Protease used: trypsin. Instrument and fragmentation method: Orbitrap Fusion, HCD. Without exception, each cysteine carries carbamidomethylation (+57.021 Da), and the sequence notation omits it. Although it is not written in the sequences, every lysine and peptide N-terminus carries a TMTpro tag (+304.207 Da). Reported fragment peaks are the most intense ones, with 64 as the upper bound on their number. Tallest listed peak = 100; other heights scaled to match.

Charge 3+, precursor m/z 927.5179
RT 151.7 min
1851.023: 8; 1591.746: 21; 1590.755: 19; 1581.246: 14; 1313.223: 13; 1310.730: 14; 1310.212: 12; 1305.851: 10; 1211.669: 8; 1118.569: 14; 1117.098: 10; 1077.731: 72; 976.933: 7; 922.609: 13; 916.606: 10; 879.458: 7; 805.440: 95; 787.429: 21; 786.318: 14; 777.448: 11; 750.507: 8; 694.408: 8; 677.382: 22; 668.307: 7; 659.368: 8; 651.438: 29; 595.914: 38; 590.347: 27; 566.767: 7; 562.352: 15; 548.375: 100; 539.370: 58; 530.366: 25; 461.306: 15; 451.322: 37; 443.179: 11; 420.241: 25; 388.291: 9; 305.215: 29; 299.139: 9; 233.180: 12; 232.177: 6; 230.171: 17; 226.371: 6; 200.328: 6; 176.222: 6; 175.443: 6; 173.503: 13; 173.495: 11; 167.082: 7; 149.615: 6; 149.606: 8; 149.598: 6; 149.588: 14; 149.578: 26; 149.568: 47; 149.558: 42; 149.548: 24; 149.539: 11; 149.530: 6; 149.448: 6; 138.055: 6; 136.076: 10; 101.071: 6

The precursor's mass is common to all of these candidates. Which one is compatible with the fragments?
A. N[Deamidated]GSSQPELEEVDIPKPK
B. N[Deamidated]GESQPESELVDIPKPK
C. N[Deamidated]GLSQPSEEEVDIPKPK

Choose C, N[Deamidated]GLSQPSEEEVDIPKPK. The counts of b and y ions that match are 10 for A, 9 for B and 13 for C.

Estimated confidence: 0.99
Marked peaks:
- 101.071: immonium Q
- 305.215: cleaved tag
- 420.241: b1
- 443.179: int. PSEE
- 451.322: y1
- 530.366: y2-H2O
- 539.370: y4++
- 548.375: y2
- 562.352: a3
- 590.347: b3
- 595.914: y5++
- 659.368: b4-H2O
- 677.382: b4
- 777.448: a5
- 787.429: b5-H2O
- 805.440: b5
- 1077.731: y4
- 1117.098: b15++
- 1118.569: b8
- 1305.851: y6
- 1590.755: b12
- 1591.746: b12 isotope